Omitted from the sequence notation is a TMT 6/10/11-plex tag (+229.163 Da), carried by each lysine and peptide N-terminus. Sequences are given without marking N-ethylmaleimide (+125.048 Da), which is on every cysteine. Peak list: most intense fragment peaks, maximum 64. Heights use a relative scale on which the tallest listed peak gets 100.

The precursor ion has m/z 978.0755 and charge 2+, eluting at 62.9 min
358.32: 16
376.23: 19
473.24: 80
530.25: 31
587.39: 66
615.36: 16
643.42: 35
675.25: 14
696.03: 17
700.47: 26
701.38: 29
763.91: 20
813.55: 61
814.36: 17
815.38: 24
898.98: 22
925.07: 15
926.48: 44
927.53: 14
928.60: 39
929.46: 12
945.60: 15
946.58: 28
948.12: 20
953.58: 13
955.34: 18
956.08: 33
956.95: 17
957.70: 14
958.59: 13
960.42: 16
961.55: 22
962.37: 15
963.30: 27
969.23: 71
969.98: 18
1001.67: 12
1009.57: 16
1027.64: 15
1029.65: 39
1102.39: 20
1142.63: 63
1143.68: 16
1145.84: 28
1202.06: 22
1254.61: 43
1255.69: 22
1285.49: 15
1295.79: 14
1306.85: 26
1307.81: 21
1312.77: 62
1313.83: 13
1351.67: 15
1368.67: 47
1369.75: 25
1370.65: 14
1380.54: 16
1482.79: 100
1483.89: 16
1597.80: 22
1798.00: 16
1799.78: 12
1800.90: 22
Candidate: QN(deam)GIGILTLNNPNK
Probability: 98%
Chemical formula: C80[13C]8H149N21[15N]2O26
Monoisotopic mass: 1954.1253 Da
Explained intensity: 65%
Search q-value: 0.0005
Order not fixed by the main ion series: P12-N13
Annotation: 358.32 = b1 or y1-H2O, 376.23 = y1, 473.24 = b2, 530.25 = b3, 587.39 = y3, 615.36 = a4, 643.42 = b4, 700.47 = b5, 701.38 = y4, 813.55 = b6, 814.36 = b6 M+1, 815.38 = y5, 926.48 = b7, 927.53 = b7 M+1, 928.60 = y6, 929.46 = y6 M+1, 969.23 = precursor-H2O^2, 1009.57 = b8-H2O, 1027.64 = b8, 1029.65 = y7, 1142.63 = y8, 1143.68 = y8 M+1, 1254.61 = b10, 1295.79 = y10-NH3, 1312.77 = y10, 1313.83 = y10 M+1, 1351.67 = b11-NH3, 1368.67 = b11, 1369.75 = b11 M+1, 1482.79 = y12, 1483.89 = y12 M+1, 1597.80 = y13

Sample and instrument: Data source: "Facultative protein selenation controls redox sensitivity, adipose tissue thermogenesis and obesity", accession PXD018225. Species sampled: Mus musculus. The peptides result from digestion with trypsin. Acquired on LTQ Orbitrap Velos with CID. Fragment m/z values are accurate only to about 0.5.